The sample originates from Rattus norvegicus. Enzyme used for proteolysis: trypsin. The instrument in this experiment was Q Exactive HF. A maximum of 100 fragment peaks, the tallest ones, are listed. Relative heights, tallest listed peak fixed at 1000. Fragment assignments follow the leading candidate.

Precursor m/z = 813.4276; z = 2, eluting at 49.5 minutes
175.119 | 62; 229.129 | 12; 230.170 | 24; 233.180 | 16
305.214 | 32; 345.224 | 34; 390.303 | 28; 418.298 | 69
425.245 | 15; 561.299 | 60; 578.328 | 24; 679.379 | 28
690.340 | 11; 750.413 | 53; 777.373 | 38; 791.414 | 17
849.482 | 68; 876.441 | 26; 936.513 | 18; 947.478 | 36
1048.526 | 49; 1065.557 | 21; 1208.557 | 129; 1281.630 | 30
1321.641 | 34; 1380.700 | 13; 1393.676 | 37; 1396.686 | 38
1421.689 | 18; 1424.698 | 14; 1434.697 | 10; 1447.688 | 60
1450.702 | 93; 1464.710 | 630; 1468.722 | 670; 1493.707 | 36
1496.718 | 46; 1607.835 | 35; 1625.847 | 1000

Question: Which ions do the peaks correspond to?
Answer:
175.119  y1 +R
345.224  y3 +VA
561.299  y5 +SE
690.340  y6 +E
777.373  y7 +S
876.441  y8 +V
947.478  y9 +A
1048.526  y10 +T
1208.557  y11 +C[Carbamidomethyl]
418.298  b1 +[TMTpro]-L
578.328  b2 +C[Carbamidomethyl]
679.379  b3 +T
750.413  b4 +A
849.482  b5 +V
936.513  b6 +S
1065.557  b7 +E
1281.630  b9 +SE
1380.700  b10 +V
229.129  y2-17
390.303  a1
1625.847  p
305.214  tag ion

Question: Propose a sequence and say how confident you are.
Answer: [TMTpro]-LC[Carbamidomethyl]TAVSESEVAR (99%)

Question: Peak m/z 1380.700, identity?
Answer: The identity of the m/z 1380.700 peak is b10: the first 10 residues (LCTAVSESEV), charge 1+.